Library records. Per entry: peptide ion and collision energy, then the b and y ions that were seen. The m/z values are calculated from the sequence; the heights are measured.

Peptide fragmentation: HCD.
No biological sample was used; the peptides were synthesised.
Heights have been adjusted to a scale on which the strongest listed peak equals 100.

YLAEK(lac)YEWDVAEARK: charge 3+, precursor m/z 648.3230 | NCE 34
[788.426,100] y7
[974.505,96] y8
[574.331,93] y5
[1103.548,91] y9
[1266.611,88] y10
[673.399,72] y6
[277.155,53] b2
[374.251,41] y3
[503.294,40] y4
[833.907,34] y13++
[733.867,33] y11++
[147.113,32] y1
[348.192,17] b3
[1466.727,12] y11
[798.389,10] y12++
[337.203,10] y6++
[677.350,8] b5
[552.278,8] y9++
[969.456,7] b7
[303.214,6] y2
[477.234,6] b4
[287.669,5] y5++
[1270.563,5] b9

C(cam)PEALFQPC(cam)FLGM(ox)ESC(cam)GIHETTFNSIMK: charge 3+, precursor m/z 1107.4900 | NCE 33
[278.153,100] y2
[1207.578,75] y10
[147.113,71] y1
[1070.519,45] y9
[478.269,40] y4
[941.476,30] y8
[592.312,27] y5

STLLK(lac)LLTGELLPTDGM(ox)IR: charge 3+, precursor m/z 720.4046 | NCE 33
[805.387,100] y7
[403.197,30] y7++
[607.287,16] y5
[175.119,14] y1
[1128.651,12] b10
[492.260,11] y4
[708.334,11] y6
[728.455,10] b6
[615.371,7] b5
[302.171,7] b3
[918.471,6] y8
[415.255,6] b4
[942.587,5] b8
[841.539,5] b7
[288.203,4] y2
[189.087,4] b2

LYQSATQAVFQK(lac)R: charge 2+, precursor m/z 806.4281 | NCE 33
[1207.643,100] y10
[1049.574,89] y8
[650.362,72] y4
[820.468,67] y6
[749.430,52] y5
[948.526,49] y7
[1120.611,47] y9
[175.119,42] y1
[1335.702,30] y11
[503.294,23] y3
[277.155,22] b2
[375.235,17] y2
[405.213,17] b3
[664.330,4] b6
[863.426,3] b8
[1498.765,3] y12
[492.245,3] b4
[563.282,2] b5

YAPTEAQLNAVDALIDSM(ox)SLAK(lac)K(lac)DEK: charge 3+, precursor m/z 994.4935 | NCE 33
[862.452,100] y6
[791.415,95] y5
[591.298,83] y4
[1062.568,75] y8
[147.113,55] y1
[1411.662,42] y11
[975.536,35] y7
[276.155,34] y2
[391.182,30] y3
[1524.746,25] y12
[1344.643,24] b13
[1059.510,22] b10
[1296.635,22] y10
[235.108,21] b2
[1273.606,16] b12
[874.430,15] b8
[562.251,14] b5
[1209.603,13] y9
[761.346,12] b7

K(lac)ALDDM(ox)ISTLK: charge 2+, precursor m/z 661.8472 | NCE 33
[1051.534,100] y9
[272.160,84] b2
[938.450,57] y8
[385.245,55] b3
[1122.571,49] y10
[448.277,39] y4
[823.423,26] y7
[147.113,23] y1
[361.245,20] y3
[708.396,13] y6
[260.197,13] y2
[561.361,11] y5
[762.334,9] b6
[500.271,6] b4
[615.298,5] b5
[381.671,2] b6++

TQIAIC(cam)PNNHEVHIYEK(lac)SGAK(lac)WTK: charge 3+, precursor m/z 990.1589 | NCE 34
[230.114,100] b2
[343.198,33] b3
[414.235,22] b4
[1341.668,20] y10
[1370.182,20] y22++
[434.240,20] y3
[1141.564,19] y18++
[849.446,13] y7
[1591.812,11] y12
[634.356,11] y4
[1278.590,11] b11
[762.414,8] y6
[1178.605,8] y9
[1049.563,7] y8
[1454.753,7] y11
[248.160,6] y2
[1690.880,4] y13
[705.393,4] y5
[147.113,4] y1
[527.319,3] b5
[978.994,2] y15++
[1093.037,2] y17++

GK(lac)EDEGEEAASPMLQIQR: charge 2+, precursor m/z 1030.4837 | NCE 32
[885.497,100] y7
[972.530,73] y8
[258.145,52] b2
[1043.567,49] y9
[1114.604,48] y10
[544.320,32] y4
[1243.646,30] y11
[1429.710,26] y13
[175.119,26] y1
[387.187,24] b3
[303.178,23] y2
[416.262,19] y3
[657.404,16] y5
[502.214,15] b4
[631.257,14] b5
[817.321,10] b7
[1017.401,9] b9
[1175.470,9] b11
[1088.438,9] b10
[943.428,8] b17++
[1673.780,7] y15
[688.278,6] b6
[1558.753,5] y14
[946.364,5] b8
[1372.689,4] y12
[1802.823,4] y16
[788.445,3] y6
[1516.647,2] b14
[879.399,2] b16++
[1885.848,1] b17
[702.285,1] b13++
[1644.706,1] b15
[1757.790,1] b16
[1403.563,1] b13

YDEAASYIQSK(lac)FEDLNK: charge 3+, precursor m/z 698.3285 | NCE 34
[1052.526,100] y8
[765.378,82] y6
[279.098,48] b2
[261.156,41] y2
[489.267,35] y4
[618.309,33] y5
[147.113,31] y1
[374.240,21] y3
[965.494,19] y7
[408.140,19] b3
[479.177,18] b4
[1180.584,16] y9
[800.310,13] b7
[637.246,12] b6
[550.214,11] b5
[483.251,9] y7++
[1293.668,9] y10

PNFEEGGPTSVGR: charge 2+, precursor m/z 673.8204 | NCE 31
[212.103,100] b2
[730.384,89] y8
[1135.538,65] y11
[175.119,62] y1
[359.171,57] b3
[673.363,53] y7
[859.427,44] y9
[616.341,31] y6
[1249.581,28] y12
[988.469,27] y10
[488.214,24] b4
[232.140,22] y2
[418.241,14] y4
[617.257,12] b5
[308.674,11] y6++
[731.299,4] b7
[331.209,4] y3
[568.273,3] y11++
[929.400,2] b9
[1016.432,2] b10
[1115.500,1] b11

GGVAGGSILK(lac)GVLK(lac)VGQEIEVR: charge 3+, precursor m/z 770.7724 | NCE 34
[830.437,100] y7
[929.505,60] y8
[1129.621,25] y9
[175.119,21] y1
[214.119,20] b3
[274.187,19] y2
[1242.705,17] y10
[516.314,16] y4
[645.357,14] y5
[1068.599,12] b21++
[1068.605,12] b12
[1398.795,11] y12
[773.415,11] y6
[403.230,10] y3
[285.156,10] b4
[1181.689,7] b13
[912.515,6] b10
[969.536,5] b11
[712.399,5] b9
[599.315,4] b8
[1598.911,3] y13
[565.314,2] y9++
[342.177,2] b5
[1013.581,2] y18++
[115.050,1] b2